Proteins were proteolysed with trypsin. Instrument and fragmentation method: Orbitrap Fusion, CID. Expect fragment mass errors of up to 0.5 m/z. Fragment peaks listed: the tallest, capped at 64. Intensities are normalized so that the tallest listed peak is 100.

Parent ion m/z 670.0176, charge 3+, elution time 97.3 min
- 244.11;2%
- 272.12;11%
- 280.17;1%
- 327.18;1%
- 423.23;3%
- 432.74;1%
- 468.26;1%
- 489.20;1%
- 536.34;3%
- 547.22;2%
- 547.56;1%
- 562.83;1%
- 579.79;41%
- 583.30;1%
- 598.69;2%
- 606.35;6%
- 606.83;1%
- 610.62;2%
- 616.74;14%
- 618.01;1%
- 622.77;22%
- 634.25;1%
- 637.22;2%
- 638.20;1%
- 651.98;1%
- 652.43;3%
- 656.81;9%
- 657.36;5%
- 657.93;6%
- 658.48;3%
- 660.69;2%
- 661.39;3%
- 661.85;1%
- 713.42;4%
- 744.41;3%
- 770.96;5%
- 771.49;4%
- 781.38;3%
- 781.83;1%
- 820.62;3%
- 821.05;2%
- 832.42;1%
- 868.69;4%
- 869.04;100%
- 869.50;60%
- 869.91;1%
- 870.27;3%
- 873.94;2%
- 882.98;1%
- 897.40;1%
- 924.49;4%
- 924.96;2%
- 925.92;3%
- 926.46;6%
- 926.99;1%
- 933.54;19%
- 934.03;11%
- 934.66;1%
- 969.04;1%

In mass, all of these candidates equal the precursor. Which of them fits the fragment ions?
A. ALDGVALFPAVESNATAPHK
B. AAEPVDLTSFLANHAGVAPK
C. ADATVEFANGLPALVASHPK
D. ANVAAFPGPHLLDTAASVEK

Select B (AAEPVDLTSFLANHAGVAPK).

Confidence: almost certain
Peak identities: 272.12 b(3); 579.79 y(17)³⁺; 606.35 y(12)²⁺; 616.74 y(18)-H2O³⁺; 622.77 y(18)³⁺; 656.81 y(13)²⁺; 661.39 y(7)-H2O; 713.42 y(14)²⁺; 770.96 y(15)²⁺; 820.62 y(16)²⁺; 869.04 y(17)²⁺; 924.49 y(18)-H2O²⁺; 933.54 y(18)²⁺